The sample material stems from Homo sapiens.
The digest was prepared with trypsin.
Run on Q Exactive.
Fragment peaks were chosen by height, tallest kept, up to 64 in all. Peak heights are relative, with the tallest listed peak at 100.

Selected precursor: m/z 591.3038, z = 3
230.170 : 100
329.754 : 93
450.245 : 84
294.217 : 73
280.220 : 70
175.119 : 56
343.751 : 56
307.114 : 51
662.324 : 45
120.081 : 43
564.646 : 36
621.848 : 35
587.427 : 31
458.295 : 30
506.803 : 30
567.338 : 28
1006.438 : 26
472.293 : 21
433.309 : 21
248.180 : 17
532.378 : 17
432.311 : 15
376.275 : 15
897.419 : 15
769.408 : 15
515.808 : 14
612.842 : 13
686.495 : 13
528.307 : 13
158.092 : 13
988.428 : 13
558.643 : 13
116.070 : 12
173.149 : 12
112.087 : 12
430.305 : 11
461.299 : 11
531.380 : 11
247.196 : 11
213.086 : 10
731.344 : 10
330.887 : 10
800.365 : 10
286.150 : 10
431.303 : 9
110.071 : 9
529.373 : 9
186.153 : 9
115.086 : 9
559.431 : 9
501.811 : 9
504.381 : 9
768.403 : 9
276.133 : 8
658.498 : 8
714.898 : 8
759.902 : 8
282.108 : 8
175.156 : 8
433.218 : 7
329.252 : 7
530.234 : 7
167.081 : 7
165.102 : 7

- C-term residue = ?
  R, arginine.

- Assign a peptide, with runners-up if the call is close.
  1) (+229.16)-K(+229.16)VPC(+57.02)S(+79.97)PDFQR (prob. 99%)

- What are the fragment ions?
  112.087 -> imm(R-NH3), 120.081 -> imm(F), 158.092 -> y1-NH3+, 175.119 -> y1+, 230.170 -> tag ion, 286.150 -> y2-NH3+, 294.217 -> b1++, 343.751 -> b2++, 433.218 -> y3-NH3+, 450.245 -> y3+, 472.293 -> b4++, 506.803 -> b5-H3PO4++, 558.643 -> parent-H3PO4+++, 559.431 -> a1+, 587.427 -> b1+, 612.842 -> b7-H3PO4++, 658.498 -> a2+, 662.324 -> y5+, 686.495 -> b2+, 731.344 -> y6-H3PO4+, 988.428 -> y8-H3PO4+

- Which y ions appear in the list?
  y1, y3 and y5.

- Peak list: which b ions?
  b1, b2 and b4.

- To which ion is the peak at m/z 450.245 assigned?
  m/z 450.245 corresponds to y3+, i.e. the last 3 residues (FQR), charge 1+.